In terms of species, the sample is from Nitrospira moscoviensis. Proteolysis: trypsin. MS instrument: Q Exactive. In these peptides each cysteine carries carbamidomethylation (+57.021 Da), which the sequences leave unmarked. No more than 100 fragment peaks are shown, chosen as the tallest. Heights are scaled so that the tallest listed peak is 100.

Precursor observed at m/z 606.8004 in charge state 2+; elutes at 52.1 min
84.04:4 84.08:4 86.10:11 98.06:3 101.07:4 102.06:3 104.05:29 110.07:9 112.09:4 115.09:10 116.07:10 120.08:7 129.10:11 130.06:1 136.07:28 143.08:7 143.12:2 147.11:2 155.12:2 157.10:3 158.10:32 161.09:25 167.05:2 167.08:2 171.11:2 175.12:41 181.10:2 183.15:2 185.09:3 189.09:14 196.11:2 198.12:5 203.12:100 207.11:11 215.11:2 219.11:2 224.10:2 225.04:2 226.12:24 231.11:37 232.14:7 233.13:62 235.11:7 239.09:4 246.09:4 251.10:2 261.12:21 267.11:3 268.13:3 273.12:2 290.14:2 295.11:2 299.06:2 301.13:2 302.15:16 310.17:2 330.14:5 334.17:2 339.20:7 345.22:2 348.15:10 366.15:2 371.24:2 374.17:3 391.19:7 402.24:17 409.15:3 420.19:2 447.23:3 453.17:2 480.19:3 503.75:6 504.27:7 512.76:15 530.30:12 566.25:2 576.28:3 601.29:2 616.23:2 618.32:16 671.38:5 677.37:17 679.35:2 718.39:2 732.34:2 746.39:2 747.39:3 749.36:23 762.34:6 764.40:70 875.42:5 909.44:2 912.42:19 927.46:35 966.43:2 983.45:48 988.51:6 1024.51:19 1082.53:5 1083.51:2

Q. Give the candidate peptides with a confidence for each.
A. TSPYSFQGLGR [very high, 99%]

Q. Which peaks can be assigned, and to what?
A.
m/z 764.40: y7+
m/z 175.12: y1+
m/z 927.46: y8+
m/z 136.07: imm. Y
m/z 161.09: a2+
m/z 1024.51: y9+
m/z 677.37: y6+
m/z 402.24: y4+
m/z 512.76: y9++
m/z 189.09: b2+
m/z 530.30: y5+
m/z 86.10: imm. L/I
m/z 348.15: SPY internal
m/z 120.08: imm. F
m/z 232.14: y2+
m/z 503.75: y9-H2O++
m/z 330.14: SPY-H2O internal
m/z 101.07: imm. Q
m/z 112.09: imm. R-NH3
m/z 84.04: imm. Q-NH3
m/z 268.13: b3-H2O+
m/z 215.11: y2-NH3+
m/z 746.39: y7-H2O+
m/z 345.22: y3+
m/z 420.19: SFQG internal
Further peaks fit a co-eluting peptide: MVAYMNITDR (2+), giving b2+ 231.11, y2+ 290.14, b3+ 302.15, y3+ 391.19, y5+ 618.32, y6+ 749.36, y7+ 912.42, y8+ 983.45, y9+ 1082.53